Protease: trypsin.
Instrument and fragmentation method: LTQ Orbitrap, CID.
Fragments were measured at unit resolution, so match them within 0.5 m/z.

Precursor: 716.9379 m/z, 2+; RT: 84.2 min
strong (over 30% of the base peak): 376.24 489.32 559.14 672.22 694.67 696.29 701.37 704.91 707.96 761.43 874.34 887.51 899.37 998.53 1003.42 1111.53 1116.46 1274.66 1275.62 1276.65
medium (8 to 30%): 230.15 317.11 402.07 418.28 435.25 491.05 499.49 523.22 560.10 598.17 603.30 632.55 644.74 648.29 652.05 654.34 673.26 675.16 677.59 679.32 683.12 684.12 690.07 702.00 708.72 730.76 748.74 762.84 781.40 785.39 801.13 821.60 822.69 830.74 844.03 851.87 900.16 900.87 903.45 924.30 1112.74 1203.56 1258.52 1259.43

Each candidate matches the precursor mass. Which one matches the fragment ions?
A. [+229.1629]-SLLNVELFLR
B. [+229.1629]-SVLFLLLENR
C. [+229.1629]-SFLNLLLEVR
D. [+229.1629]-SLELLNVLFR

D, namely [+229.1629]-SLELLNVLFR.

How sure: 99%
Peak assignments: 317.11 [b1], 402.07 [a2], 435.25 [y3], 559.14 [b3], 560.10 [b3 iso1], 648.29 [y5], 654.34 [b4-H2O], 672.22 [b4], 673.26 [b4 iso1], 707.96 [precursor-H2O^2+], 761.43 [y6], 785.39 [b5], 874.34 [y7], 899.37 [b6], 998.53 [b7], 1003.42 [y8], 1111.53 [b8], 1116.46 [y9], 1258.52 [b9], 1259.43 [b9 iso1]